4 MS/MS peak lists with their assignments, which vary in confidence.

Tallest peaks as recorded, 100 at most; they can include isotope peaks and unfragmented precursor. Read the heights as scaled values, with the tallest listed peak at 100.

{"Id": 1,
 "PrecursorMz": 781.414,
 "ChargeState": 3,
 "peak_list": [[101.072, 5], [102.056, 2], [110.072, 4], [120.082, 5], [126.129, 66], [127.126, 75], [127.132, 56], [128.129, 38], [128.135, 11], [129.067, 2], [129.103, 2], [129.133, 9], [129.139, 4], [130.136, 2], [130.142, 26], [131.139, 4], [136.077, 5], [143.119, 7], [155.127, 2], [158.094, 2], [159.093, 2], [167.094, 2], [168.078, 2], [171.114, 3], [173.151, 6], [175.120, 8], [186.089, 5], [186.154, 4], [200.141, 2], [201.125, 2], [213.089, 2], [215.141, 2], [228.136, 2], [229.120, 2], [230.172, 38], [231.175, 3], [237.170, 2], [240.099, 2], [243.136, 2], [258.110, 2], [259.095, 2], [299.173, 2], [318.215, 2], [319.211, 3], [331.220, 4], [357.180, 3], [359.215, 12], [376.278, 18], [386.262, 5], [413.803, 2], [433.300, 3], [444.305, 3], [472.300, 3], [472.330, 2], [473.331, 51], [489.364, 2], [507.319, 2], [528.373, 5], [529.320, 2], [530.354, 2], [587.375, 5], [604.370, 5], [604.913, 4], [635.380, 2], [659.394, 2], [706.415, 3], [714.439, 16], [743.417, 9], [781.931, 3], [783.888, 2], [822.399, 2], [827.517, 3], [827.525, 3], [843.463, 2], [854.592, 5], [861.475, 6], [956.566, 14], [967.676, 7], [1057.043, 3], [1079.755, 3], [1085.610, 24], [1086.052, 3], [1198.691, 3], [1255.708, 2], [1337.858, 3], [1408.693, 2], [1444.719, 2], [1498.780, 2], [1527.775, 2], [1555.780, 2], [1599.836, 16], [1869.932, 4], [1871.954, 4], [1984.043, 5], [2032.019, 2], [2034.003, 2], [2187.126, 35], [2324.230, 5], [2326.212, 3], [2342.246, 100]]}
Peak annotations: no assignments
Top hit: unassigned
Observed mass: 2341.220 Da

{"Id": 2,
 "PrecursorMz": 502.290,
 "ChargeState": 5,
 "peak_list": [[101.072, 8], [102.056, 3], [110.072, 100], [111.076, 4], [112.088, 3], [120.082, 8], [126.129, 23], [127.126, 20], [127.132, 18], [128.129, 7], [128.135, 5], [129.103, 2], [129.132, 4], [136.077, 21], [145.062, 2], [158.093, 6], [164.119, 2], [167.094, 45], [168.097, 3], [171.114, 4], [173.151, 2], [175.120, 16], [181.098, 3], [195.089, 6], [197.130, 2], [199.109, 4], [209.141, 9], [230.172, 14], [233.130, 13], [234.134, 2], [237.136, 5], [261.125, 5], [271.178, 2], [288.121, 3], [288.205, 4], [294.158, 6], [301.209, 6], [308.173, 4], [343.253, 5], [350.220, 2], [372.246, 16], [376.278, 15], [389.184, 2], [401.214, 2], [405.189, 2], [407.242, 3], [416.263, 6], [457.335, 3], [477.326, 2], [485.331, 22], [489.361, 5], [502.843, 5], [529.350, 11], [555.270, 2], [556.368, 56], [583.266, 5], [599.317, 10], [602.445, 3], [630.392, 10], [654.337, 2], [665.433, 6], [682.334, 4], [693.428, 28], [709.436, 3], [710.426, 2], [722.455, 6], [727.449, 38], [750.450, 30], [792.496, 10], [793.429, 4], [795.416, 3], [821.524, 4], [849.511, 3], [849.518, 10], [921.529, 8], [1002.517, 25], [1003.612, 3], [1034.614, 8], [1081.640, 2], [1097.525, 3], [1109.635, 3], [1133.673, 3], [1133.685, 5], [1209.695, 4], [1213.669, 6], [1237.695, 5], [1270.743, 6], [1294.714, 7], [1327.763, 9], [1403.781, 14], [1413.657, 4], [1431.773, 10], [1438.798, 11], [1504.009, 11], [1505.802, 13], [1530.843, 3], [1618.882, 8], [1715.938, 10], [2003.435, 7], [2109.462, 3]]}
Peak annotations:
mz,ion
175.120,y1 +R
288.205,y2 +L
416.263,y3 +Q
529.350,y4 +I
630.392,y5 +T
727.449,y6 +P
921.529,y7 +H[Carbamidomethyl]
1034.614,y8 +L
1133.685,y9 +V
1270.743,y10 +H
1327.763,y11 +G
1618.882,y13 +YQ
1715.938,y14 +P
301.209,b1 +[TMT6plex]-A
372.246,b2 +A
485.331,b3 +L
556.368,b4 +A
693.428,b5 +H
792.496,b6 +V
1237.695,b10
158.093,y1-NH3
271.178,y2-NH3
709.436,y6-H2O
710.426,y6-NH3
1438.798,y12-NH3
457.335,a3
665.433,a5
1209.695,a10
167.094,int. GH-CO
171.114,int. PT-CO
181.098,int. PT-H2O
195.089,int. GH
197.130,int. VP
199.109,int. PT
209.141,int. HV-CO
233.130,int. PY-CO
237.136,int. HV
261.125,int. PY
294.158,int. GHV
308.173,int. LH[Carbamidomethyl]
350.220,int. HVL
389.184,int. PYQ
407.242,int. VLH[Carbamidomethyl]
583.266,int. PYQGH
682.334,int. PYQGHV
101.072,immonium Q
110.072,immonium H
112.088,immonium R-NH3
136.077,immonium Y
230.172,cleaved tag
126.129,reporter ion
127.126,reporter ion
127.132,reporter ion
128.129,reporter ion
128.135,reporter ion
129.132,reporter ion
111.076,immonium H+i
168.097,int. GH-CO+i
234.134,int. PY-CO+i
Top hit: [TMT6plex]-AALAHVPYQGHVLH[Carbamidomethyl]PTIQLR
Confidence: 0.75
Other possibilities: none found
Observed mass: 2506.414 Da

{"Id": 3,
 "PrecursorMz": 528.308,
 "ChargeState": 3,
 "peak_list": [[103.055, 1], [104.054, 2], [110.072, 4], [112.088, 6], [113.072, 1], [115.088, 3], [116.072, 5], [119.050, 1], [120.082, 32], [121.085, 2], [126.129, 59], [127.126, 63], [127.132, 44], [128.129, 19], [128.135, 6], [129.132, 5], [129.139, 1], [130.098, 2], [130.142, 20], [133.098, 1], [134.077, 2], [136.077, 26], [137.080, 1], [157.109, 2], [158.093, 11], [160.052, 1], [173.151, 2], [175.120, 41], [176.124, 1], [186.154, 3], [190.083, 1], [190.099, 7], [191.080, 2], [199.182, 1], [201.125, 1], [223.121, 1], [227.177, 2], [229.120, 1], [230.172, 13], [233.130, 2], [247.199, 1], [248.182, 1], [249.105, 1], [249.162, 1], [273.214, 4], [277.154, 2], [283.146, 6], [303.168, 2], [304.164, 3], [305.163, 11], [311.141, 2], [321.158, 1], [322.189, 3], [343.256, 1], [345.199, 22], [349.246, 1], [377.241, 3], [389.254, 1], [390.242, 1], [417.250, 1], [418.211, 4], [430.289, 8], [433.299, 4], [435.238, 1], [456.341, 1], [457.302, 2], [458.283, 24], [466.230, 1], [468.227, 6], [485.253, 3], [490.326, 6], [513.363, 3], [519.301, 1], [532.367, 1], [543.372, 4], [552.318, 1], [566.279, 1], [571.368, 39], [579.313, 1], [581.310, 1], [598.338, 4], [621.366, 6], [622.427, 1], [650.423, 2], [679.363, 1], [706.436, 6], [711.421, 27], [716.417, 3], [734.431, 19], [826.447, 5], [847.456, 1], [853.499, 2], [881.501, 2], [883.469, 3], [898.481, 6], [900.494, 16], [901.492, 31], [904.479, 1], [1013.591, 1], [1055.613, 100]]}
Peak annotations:
mz,ion
175.120,y1 +R
345.199,b1 +[TMT6plex]-D
458.283,b2 +I
571.368,b3 +L
734.431,b4 +Y
881.501,b5 +F
519.301,b6²⁺ +R
157.109,y1-H2O
158.093,y1-NH3
716.417,b4-H2O
430.289,a2
543.372,a3
706.436,a4
199.182,int. IL-CO
227.177,int. IL
249.162,int. LY-CO
277.154,int. LY
283.146,int. YF-CO
311.141,int. YF
390.242,int. ILY
112.088,immonium R-NH3
120.082,immonium F
136.077,immonium Y
230.172,cleaved tag
126.129,reporter ion
127.126,reporter ion
127.132,reporter ion
128.129,reporter ion
128.135,reporter ion
129.132,reporter ion
129.139,reporter ion
130.142,reporter ion
121.085,immonium F+i
137.080,immonium Y+i
176.124,y1+i
Top hit: [TMT6plex]-DILYFRVDRR as its M+1 isotope
Confidence: 0.95
Other possibilities: none found
Modifications: a TMT 6/10/11-plex tag on the N-terminus; Intensity explained: 61%; Observed mass: 1581.902 Da (M+1 peak)

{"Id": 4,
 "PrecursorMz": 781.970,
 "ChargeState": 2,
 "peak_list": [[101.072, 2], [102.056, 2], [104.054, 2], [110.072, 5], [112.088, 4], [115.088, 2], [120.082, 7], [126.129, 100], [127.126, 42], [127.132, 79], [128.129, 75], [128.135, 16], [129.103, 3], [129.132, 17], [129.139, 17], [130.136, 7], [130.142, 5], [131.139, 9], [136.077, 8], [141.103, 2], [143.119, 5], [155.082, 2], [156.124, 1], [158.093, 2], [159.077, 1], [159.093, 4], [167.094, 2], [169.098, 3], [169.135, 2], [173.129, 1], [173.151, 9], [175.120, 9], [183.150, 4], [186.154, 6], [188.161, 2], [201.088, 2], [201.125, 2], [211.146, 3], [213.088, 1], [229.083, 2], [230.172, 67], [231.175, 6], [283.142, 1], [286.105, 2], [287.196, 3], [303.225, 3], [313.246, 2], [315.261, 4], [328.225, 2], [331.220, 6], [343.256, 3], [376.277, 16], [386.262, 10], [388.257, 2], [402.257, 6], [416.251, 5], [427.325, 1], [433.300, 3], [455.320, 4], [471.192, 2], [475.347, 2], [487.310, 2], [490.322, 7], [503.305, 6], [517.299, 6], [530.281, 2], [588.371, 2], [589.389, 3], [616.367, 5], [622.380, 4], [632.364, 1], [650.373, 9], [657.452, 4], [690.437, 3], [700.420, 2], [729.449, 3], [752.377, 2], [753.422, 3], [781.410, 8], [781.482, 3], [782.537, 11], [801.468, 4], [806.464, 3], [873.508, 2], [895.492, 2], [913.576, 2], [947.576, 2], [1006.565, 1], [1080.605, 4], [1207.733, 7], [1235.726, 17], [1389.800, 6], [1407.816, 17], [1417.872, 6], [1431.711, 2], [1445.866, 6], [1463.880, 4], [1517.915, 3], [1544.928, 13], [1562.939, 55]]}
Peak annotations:
mz,ion
328.225,y3 +PIV
913.576,y6 +MPK[TMT6plex]
331.220,b1 +[TMT6plex]-T
402.257,b2 +A
503.305,b3 +T
650.373,b4 +F
1235.726,b7 +MPK[TMT6plex]
1445.866,b9 +PI
632.364,b4-H2O
303.225,a1
622.380,a4
1207.733,a7
1417.872,a9
1562.939,parent
104.054,immonium M
120.082,immonium F
230.172,cleaved tag
126.129,reporter ion
127.126,reporter ion
127.132,reporter ion
128.129,reporter ion
128.135,reporter ion
129.132,reporter ion
129.139,reporter ion
130.136,reporter ion
130.142,reporter ion
131.139,reporter ion
231.175,cleaved tag+i
Top hit: [TMT6plex]-TATFMPK[TMT6plex]PIV
Confidence: 0.65
Other possibilities: none found
Observed mass: 1561.925 Da

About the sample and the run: The origin of the sample is Cupriavidus necator H16. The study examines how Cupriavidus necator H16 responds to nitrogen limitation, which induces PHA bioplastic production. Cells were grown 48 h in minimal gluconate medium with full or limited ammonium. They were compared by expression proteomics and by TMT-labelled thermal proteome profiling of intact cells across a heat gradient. The sample was digested using trypsin. The measurements were made on Q Exactive. Charge deconvolution was applied to those fragments whose charge was readable.